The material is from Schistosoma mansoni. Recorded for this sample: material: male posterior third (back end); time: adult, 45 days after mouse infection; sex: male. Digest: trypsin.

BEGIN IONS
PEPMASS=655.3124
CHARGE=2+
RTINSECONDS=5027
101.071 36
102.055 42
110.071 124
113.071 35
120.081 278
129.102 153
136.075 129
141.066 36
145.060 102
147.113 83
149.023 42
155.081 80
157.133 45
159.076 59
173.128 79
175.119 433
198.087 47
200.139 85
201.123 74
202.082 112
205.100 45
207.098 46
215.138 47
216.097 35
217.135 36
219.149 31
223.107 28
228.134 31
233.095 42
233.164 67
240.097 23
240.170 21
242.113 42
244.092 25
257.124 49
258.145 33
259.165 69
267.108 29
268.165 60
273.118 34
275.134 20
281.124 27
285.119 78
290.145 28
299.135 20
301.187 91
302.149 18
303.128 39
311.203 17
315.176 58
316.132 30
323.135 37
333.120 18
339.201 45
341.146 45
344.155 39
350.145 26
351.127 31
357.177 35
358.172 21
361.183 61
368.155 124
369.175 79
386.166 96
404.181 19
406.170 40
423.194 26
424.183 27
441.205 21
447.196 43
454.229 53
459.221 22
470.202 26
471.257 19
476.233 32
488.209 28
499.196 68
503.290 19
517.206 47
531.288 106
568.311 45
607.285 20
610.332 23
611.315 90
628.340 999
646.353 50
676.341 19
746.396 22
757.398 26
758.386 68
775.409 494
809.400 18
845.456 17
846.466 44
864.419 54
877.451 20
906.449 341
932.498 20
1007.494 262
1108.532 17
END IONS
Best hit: SGGTTMFPGIADR
Estimated confidence: 0.99
Other contenders: none in contention
Formula: C55H88N16O19S | Theoretical neutral mass: 1308.6132 Da | Peptide ends: one end was not made by the enzyme | Residues whose order the peaks leave open: S1-G2, G9-I10
Interpreted peaks:
120.081	immonium F
141.066	internal GT-H2O
145.060	b2
155.081	internal PG
159.076	internal GT
175.119	y1
198.087	internal GGT-H2O
202.082	b3
205.100	internal TM-CO
216.097	internal GGT
233.095	internal TM
268.165	internal PGI
273.118	y2-NH3
275.134	a4
285.119	b4-H2O
290.145	y2
302.149	internal FPG
303.128	b4
339.201	internal PGIA
344.155	y3-NH3
357.177	internal GIAD
361.183	y3
386.166	b5-H2O
404.181	b5
454.229	internal PGIAD
517.206	b6-H2O
531.288	y5
610.332	y6-H2O
611.315	y6-NH3
628.340	y6
757.398	y7-H2O
758.386	y7-NH3
775.409	y7
906.449	y8
1007.494	y9